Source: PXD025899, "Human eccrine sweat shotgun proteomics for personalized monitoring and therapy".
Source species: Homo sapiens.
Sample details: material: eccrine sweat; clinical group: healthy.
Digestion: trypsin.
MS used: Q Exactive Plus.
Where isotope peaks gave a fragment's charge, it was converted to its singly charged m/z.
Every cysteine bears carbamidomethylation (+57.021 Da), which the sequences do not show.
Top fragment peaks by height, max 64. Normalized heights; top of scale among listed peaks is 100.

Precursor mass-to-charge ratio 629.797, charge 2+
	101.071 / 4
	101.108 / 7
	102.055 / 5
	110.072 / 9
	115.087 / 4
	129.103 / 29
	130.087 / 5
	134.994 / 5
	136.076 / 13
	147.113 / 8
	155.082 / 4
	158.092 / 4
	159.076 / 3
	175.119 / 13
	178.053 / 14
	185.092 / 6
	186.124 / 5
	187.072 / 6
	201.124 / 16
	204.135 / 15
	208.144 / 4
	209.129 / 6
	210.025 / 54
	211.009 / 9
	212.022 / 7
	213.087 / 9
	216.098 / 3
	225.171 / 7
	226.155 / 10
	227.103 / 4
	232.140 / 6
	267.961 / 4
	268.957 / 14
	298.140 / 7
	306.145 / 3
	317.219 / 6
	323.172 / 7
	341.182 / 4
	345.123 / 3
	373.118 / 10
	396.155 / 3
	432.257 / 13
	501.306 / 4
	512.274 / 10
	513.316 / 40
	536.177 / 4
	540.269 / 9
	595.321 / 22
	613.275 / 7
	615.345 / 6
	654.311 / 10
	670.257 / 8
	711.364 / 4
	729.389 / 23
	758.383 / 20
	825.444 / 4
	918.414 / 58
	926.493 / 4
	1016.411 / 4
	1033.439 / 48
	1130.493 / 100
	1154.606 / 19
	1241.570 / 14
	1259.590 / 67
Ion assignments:
| m/z | ion |
|---|---|
| 1130.493 | y9 |
| 918.414 | y7 |
| 1033.439 | y8 |
| 595.321 | y5 |
| 758.383 | y6 |
| 175.119 | y1 |
| 136.076 | Imm-Y |
| 432.257 | y4 |
| 226.155 | b2 |
| 373.118 | PDC internal |
| 323.172 | b3-H2O |
| 101.108 | a1 |
| 232.140 | y2 |
| 209.129 | b2-NH3 |
| 341.182 | b3 |
| 208.144 | b2-H2O |
| 158.092 | y1-NH3 |
| 1016.411 | y8-NH3 |
Call: KPDCYYSIGR
Probability correct: 0.99
Mods: only the fixed ones; Share of listed intensity explained: 41%; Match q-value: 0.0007; Protein: Carboxypeptidase M (CPM, P14384); Precursor neutral mass: 1257.579 Da; Residues the ladder does not order: S7-I8